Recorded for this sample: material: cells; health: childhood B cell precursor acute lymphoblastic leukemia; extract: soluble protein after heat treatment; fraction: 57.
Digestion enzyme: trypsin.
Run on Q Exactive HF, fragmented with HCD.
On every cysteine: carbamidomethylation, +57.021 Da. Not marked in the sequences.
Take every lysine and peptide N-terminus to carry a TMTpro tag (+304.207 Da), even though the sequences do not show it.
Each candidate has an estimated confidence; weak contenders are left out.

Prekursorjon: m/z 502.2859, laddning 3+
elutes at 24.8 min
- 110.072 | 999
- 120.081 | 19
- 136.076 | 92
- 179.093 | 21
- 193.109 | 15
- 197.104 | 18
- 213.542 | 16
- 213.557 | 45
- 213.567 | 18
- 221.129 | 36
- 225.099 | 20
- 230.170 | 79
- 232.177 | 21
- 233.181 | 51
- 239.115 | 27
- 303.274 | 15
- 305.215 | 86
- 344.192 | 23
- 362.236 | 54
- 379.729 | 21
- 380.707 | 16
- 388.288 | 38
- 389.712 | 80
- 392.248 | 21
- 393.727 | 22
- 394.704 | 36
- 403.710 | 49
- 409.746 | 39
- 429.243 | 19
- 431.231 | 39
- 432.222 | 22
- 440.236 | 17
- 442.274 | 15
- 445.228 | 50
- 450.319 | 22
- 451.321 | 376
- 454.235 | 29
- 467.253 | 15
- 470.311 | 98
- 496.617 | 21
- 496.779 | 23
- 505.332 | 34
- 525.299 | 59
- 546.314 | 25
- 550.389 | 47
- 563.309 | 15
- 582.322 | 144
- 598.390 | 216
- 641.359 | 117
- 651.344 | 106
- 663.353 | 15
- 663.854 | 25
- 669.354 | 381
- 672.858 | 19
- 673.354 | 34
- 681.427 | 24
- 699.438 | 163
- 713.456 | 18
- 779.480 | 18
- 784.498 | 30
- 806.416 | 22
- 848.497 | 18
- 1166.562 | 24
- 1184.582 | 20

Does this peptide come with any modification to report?
Nope.

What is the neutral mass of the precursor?
1503.836 Da, calculated as (m/z − 1.00728) × 3.

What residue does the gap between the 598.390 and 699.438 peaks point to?
Gap of 101.048 observed, consistent with residue mass 101.048 for threonine (T).

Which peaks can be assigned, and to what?
110.072 [immonium H], 120.081 [immonium F], 136.076 [immonium Y], 197.104 [SH-28 internal], 225.099 [SH internal], 239.115 [HT internal], 305.215 [tag ion], 362.236 [b1], 394.704 [b5-18^2], 403.710 [b5^2], 409.746 [y4-18^2], 445.228 [b6-18^2], 451.321 [y1], 454.235 [b6^2], 525.299 [b2], 563.309 [y7-18^2], 582.322 [b3], 598.390 [y2], 641.359 [a4], 651.344 [b4-18], 669.354 [b4], 681.427 [y3-18], 699.438 [y3], 806.416 [b5]

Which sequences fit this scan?
GYGSHTFK [99%]